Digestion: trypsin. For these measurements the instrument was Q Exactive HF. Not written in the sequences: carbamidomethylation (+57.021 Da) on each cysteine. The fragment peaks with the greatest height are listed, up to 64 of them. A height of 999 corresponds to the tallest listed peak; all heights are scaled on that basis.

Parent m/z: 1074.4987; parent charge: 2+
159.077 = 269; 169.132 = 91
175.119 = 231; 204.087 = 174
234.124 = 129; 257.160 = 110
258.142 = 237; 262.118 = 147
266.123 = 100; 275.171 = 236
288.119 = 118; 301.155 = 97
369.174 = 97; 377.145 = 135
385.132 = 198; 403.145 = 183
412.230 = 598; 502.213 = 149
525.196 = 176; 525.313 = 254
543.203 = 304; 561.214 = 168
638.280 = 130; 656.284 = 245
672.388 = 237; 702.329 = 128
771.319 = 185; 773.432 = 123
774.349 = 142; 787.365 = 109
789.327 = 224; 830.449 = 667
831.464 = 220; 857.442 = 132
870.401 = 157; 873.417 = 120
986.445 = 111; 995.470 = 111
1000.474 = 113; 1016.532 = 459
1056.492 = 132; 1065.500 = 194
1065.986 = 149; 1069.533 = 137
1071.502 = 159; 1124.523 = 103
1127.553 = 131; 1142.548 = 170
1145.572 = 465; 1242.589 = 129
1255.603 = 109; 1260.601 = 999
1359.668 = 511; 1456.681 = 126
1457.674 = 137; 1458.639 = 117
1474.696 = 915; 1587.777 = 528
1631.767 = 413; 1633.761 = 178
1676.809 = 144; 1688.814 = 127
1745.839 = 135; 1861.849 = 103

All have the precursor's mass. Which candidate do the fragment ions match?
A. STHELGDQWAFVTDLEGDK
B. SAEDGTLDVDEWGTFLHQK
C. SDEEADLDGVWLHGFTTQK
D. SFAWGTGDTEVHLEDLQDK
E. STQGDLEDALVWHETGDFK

B = SAEDGTLDVDEWGTFLHQK.

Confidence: 99%
Labelled peaks: {"275.171": "y2+", "412.230": "y3+", "525.313": "y4+", "672.388": "y5+", "773.432": "y6+", "830.449": "y7+", "1016.532": "y8+", "1145.572": "y9+", "1260.601": "y10+", "1359.668": "y11+", "1474.696": "y12+", "1587.777": "y13+", "1688.814": "y14+", "1745.839": "y15+", "873.417": "y15++", "995.470": "y17++", "159.077": "b2+", "288.119": "b3+", "403.145": "b4+", "561.214": "b6+", "789.327": "b8+", "257.160": "y2-H2O+", "258.142": "y2-NH3+", "1127.553": "y9-H2O+", "1242.589": "y10-H2O+", "1456.681": "y12-H2O+", "1457.674": "y12-NH3+", "385.132": "b4-H2O+", "543.203": "b6-H2O+", "656.284": "b7-H2O+", "771.319": "b8-H2O+", "1065.500": "parent-H2O++", "1065.986": "parent-NH3++", "266.123": "int(HQ)"}